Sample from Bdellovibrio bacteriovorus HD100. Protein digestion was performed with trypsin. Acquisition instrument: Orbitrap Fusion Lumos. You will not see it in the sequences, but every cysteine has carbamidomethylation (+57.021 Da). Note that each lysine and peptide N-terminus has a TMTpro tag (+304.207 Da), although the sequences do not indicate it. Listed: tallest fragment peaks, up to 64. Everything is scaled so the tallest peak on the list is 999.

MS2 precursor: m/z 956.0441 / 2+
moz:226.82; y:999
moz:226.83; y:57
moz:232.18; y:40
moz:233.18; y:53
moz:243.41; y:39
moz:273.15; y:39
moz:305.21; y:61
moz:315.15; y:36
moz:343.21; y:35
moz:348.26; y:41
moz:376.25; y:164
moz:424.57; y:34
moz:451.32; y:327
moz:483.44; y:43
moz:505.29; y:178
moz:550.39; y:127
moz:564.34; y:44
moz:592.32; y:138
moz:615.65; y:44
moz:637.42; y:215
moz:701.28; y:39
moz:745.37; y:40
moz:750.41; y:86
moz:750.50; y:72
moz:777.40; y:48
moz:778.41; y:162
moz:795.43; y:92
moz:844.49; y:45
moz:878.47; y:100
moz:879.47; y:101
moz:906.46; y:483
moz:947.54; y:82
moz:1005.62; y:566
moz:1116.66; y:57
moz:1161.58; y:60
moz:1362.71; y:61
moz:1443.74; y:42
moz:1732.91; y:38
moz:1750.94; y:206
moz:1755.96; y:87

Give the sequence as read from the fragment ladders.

For precursor m/z 956.0441 and charge 2+: neutral mass 1910.074 Da.

Take water plus a proton (19.018) as the start and read the y series from the C-terminus:
y1 451.32: +432.30 = K(+304.21)
y2 550.39: +99.07 = V
y3 637.42: +87.03 = S
y4 750.50: +113.08 = L/I
y? 1005.62: +255.12 = an open gap
MH+ - last y ion: 905.46 = an open gap

The b series goes from the N-terminus, and its starting value is a proton (1.007):
b1 376.25: +375.24 = A with the terminal +304.21
b2 505.29: +129.04 = E
b3 592.32: +87.03 = S
b4 778.41: +186.09 = W
b5 906.46: +128.05 = Q
b? 1161.58: +255.12 = an open gap

Partial sequence: AESWQ[255.12]LSVK. Any L could be I.

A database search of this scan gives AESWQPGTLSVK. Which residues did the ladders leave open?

255.12 = PGT (calculated 255.122)
Total: 1910.076 Da calculated, 1910.074 Da from the precursor.

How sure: 0.99
Peaks accounted for: tag ion = 305.21, WQ internal = 315.15, a(1) = 348.26, b(1) = 376.25, y(1) = 451.32, b(2) = 505.29, y(2) = 550.39, a(3) = 564.34, b(3) = 592.32, y(3) = 637.42, a(4) = 750.41, y(4) = 750.50, b(4) = 778.41, a(5) = 878.47, a(5) M+1 = 879.47, b(5) = 906.46, precursor-NH3++ = 947.54, y(7) = 1005.62, y(8)-NH3 = 1116.66, b(8) = 1161.58, b(11)-NH3 = 1443.74